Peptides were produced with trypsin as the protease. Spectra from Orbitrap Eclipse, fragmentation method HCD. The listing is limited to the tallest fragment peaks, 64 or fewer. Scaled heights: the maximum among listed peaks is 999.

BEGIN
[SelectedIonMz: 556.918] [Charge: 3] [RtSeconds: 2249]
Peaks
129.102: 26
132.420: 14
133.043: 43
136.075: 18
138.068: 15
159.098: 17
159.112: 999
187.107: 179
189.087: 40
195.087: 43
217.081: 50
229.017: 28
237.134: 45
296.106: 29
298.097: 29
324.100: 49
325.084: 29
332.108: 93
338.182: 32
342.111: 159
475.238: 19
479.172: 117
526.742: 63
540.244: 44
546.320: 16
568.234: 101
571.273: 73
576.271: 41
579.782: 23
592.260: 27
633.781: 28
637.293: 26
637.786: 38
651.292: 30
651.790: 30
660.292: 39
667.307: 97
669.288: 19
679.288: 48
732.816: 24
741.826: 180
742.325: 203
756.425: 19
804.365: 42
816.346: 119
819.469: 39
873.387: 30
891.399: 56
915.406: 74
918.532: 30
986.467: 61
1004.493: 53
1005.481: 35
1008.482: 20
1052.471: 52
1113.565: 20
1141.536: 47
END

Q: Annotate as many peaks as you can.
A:
y(2)	342.111
y(3)	479.172
y(4)	592.260
y(5)	679.288
y(6)	816.346
y(7)	915.406
y(8)	1052.471
y(8)++	526.742
y(9)++	576.271
y(10)++	633.781
y(12)++	741.826
b(2)	187.107
y(2)-H2O	324.100
y(12)-H2O++	732.816
a(2)	159.112
int(SE-CO)	189.087
int(SE)	217.081
int(VH)	237.134
int(HC(cam))	298.097
int(SED)	332.108
int(HSL)	338.182
int(HSLH)	475.238
Imm-C(cam)	133.043
Imm-Y	136.075
y(12)++ iso1	742.325

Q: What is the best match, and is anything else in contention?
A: SVSEDVHVHSLHC(cam)Y, 99%

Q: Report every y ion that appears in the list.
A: y2, y3, y4, y5, y6, y7, y8, y9, y10 and y12.

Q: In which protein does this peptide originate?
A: Acyl-coenzyme A thioesterase 8 (ACOT8, O14734), residues 70 to 83.